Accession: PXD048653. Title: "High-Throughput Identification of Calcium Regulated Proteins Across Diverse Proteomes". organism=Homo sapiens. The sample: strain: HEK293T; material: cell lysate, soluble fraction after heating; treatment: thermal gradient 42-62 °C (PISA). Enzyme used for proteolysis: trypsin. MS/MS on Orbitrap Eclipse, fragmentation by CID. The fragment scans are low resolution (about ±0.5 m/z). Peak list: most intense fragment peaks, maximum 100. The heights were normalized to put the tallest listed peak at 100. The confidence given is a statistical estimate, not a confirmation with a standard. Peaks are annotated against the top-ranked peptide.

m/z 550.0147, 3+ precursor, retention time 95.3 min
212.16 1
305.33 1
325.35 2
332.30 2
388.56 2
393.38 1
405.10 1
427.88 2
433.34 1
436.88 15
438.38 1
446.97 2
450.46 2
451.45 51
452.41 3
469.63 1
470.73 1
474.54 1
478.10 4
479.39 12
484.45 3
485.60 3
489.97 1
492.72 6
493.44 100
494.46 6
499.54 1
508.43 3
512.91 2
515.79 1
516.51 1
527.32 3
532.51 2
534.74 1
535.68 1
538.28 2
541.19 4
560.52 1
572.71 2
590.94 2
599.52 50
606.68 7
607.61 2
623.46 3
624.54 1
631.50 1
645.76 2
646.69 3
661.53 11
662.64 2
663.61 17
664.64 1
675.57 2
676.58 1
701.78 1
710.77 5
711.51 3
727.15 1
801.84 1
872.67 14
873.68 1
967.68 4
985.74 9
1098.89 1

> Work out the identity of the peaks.
451.45 -> y1 +K[TMTpro]; 663.61 -> y3 +LV; 332.30 -> y3²⁺; 661.53 -> b3 +[TMTpro]-QLD; 872.67 -> b5 +PN; 436.88 -> b5²⁺; 985.74 -> b6 +L; 493.44 -> b6²⁺; 599.52 -> b8²⁺ +LV; 532.51 -> y2-H2O; 427.88 -> b5-H2O²⁺; 967.68 -> b6-H2O; 484.45 -> b6-H2O²⁺; 452.41 -> y1+i; 662.64 -> b3+i; 664.64 -> y3+i; 873.68 -> b5+i

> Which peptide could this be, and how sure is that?
[TMTpro]-QLDPNLLVK[TMTpro] (confidence 0.99)

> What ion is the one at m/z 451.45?
What appears at m/z 451.45 is y1, namely the last residue (K), charge 1+.

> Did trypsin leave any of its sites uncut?
None.